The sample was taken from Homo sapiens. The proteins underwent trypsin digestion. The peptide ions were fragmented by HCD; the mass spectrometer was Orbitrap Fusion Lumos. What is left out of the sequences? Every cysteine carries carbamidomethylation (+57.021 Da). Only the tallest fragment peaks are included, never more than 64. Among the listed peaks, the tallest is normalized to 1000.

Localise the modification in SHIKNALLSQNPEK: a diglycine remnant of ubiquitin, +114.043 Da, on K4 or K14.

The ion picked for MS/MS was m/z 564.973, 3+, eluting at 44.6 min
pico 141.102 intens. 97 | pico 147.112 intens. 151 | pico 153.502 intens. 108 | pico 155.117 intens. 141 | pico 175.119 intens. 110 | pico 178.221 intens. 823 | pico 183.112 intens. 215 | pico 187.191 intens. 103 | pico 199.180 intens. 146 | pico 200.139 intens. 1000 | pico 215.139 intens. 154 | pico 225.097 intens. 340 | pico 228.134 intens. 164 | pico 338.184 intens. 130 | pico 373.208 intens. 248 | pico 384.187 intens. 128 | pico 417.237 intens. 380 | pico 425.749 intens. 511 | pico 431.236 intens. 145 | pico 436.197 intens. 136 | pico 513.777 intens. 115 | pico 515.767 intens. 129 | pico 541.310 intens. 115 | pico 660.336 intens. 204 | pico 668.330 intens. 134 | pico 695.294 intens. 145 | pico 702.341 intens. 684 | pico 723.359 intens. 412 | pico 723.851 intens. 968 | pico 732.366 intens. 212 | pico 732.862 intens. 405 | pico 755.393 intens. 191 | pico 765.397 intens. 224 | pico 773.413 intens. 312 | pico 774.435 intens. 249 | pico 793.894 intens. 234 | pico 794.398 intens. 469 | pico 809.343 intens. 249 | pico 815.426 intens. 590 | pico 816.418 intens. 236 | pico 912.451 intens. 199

Site: K4. Peptide: SHIK(gg)NALLSQNPEK. ion(s): y3 at 373.208, y6 at 702.341 and y7 at 815.426 | fits: K4 | does not fit: K14.

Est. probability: 0.99
Interpreted peaks:
702.341	y6
815.426	y7
225.097	b2
373.208	y3
765.397	b6
147.112	y1
431.236	b7-NH3(2+)
338.184	b3
541.310	internal IK(gg)NA